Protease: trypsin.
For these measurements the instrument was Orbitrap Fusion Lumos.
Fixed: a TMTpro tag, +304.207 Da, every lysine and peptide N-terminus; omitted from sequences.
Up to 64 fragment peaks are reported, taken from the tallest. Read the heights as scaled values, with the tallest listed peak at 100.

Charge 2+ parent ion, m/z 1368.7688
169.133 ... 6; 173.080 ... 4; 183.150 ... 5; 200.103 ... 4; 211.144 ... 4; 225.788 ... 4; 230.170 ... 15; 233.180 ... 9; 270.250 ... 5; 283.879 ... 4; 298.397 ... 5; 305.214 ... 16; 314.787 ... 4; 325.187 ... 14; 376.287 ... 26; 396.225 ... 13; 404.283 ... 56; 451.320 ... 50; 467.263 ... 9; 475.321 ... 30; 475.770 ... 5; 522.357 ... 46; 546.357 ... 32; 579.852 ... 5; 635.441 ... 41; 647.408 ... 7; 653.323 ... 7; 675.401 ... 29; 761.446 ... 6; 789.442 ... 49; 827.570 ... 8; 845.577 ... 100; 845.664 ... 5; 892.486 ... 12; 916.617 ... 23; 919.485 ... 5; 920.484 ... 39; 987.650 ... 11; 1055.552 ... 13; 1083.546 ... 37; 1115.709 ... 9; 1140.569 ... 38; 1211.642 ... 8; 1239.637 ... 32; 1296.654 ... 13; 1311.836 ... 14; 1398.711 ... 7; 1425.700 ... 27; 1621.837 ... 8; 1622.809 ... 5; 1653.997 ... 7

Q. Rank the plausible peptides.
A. VAAENMYGVGEPVQAAPIIAK, probability 0.99

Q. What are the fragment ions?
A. 183.150: PI-CO internal | 200.103: QA internal | 211.144: PI internal | 305.214: intact tag | 325.187: PVQ internal | 376.287: a1 | 396.225: PVQA internal | 404.283: b1 | 451.320: y1 | 467.263: PVQAA internal | 475.321: b2 | 522.357: y2 | 546.357: b3 | 635.441: y3 | 647.408: a4 | 675.401: b4 | 761.446: a5 | 789.442: b5 | 845.577: y5 | 892.486: a6 | 916.617: y6 | 920.484: b6 | 987.650: y7 | 1055.552: a7 | 1083.546: b7 | 1115.709: y8 | 1140.569: b8 | 1211.642: a9 | 1239.637: b9 | 1296.654: b10 | 1311.836: y10 | 1425.700: b11 | 1653.997: y14

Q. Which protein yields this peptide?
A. Titin (Ttn, A2ASS6), residues 15646 to 15666.

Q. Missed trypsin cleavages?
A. No, none.